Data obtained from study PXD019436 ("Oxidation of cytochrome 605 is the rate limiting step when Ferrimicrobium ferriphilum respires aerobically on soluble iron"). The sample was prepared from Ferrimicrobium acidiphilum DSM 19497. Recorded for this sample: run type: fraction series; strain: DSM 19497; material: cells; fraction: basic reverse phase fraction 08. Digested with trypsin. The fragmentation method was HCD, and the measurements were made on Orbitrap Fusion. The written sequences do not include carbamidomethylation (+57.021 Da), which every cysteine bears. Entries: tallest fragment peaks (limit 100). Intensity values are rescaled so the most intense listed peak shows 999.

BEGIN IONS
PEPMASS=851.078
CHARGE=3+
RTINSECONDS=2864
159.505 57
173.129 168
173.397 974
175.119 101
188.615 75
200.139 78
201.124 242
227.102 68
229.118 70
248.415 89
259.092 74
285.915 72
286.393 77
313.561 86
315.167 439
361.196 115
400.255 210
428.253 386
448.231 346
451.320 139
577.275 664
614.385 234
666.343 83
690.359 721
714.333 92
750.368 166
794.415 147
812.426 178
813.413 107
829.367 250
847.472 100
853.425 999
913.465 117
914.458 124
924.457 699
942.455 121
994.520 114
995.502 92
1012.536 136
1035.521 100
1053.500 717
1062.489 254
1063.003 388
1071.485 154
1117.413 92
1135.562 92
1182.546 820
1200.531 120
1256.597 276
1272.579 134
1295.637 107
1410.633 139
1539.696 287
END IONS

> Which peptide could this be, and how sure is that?
1) TVNLPESATVEDIEEAYIESWR [confident]

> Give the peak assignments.
175.119 y1 | 361.196 y2 | 448.231 y3 | 577.275 y4 | 690.359 y5 | 853.425 y6 | 924.457 y7 | 1053.500 y8 | 1182.546 y9 | 1295.637 y10 | 1539.696 y12 | 1062.489 y18(2+) | 201.124 b2 | 315.167 b3 | 428.253 b4 | 812.426 b8 | 913.465 b9 | 1012.536 b10 | 1256.597 b12 | 794.415 b8-18 | 994.520 b10-18 | 995.502 b10-17 | 173.129 a2 | 400.255 a4 | 227.102 internal-PE | 229.118 internal-VE | 259.092 internal-EE